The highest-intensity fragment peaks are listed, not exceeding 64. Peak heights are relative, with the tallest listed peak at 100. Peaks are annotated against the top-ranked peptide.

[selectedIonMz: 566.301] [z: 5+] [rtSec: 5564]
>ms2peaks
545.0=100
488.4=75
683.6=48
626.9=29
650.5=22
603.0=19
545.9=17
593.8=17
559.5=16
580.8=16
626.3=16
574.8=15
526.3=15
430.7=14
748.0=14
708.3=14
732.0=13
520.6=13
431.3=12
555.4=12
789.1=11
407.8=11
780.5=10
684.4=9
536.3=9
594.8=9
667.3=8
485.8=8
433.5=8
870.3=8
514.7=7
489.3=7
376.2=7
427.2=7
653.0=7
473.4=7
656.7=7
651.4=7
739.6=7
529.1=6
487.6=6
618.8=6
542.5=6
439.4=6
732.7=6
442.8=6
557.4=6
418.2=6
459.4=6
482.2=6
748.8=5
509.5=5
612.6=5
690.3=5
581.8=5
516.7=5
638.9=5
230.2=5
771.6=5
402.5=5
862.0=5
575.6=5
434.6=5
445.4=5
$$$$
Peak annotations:
y1: 376.2
y7^2+: 545.0
y9^2+: 683.6
y10^2+: 748.0
b7^2+: 603.0
b8^2+: 667.3
b9^2+: 732.0
b10^2+: 789.1
Match: GDSK(tmt)K(tmt)DDEENYLDLFSHK(tmt)
Estimated confidence: near certain, 99%
Modifications: a TMT 6/10/11-plex tag on K4, a TMT 6/10/11-plex tag on K5 and a TMT 6/10/11-plex tag on K18; Share of listed intensity explained: 28%; Protein match: KH domain-containing, RNA-binding, signal transduction-associated protein 1 (KHDRBS1, Q07666); Residues: 135-152; Precursor neutral mass: 2826.469 Da; Residues the ladder does not order: G1-D7, L12-H17

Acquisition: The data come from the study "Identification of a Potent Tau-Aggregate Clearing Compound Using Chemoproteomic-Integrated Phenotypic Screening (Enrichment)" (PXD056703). The sample was prepared from Homo sapiens. Chemoproteomic target identification for a tau-aggregate clearing compound: SH-SY5Y cells were treated with photoaffinity/alkyne probe compounds with or without excess competitor compound, and probe-labelled proteins were enriched and quantified by TMT multiplexing. The study aims to find the protein targets (e.g. ER thioredoxin-domain proteins) that mediate tau aggregate clearance. Sample conditions: strain: SH-SY5Y; material: cell lysate; extract: streptavidin enrichment of probe-labelled proteins. The proteins underwent trypsin digestion. Spectra were acquired by CID fragmentation; the instrument was Orbitrap Fusion Lumos. Fragment masses are of low resolution, good to about 0.5 m/z.